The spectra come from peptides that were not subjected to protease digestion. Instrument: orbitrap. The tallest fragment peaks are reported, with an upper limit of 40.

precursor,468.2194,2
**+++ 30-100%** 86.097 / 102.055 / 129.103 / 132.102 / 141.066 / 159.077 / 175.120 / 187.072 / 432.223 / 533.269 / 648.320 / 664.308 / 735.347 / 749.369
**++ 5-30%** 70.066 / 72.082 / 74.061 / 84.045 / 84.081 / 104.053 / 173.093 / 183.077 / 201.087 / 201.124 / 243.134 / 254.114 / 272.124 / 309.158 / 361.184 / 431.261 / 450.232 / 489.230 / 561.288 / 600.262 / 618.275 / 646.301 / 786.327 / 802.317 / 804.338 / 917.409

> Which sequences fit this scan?
EAAMTAADR
Match confidence: 0.90
Alternatives: nothing close

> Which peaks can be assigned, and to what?
m/z 175.120: y1+
m/z 361.184: y3+
m/z 432.223: y4+
m/z 533.269: y5+
m/z 664.308: y6+
m/z 735.347: y7+
m/z 201.087: b2+
m/z 272.124: b3+
m/z 646.301: y6-H2O+
m/z 183.077: b2-H2O+
m/z 254.114: b3-H2O+
m/z 102.055: a1+
m/z 173.093: a2+
m/z 74.061: imm. T
m/z 84.045: imm. E-H2O
m/z 104.053: imm. M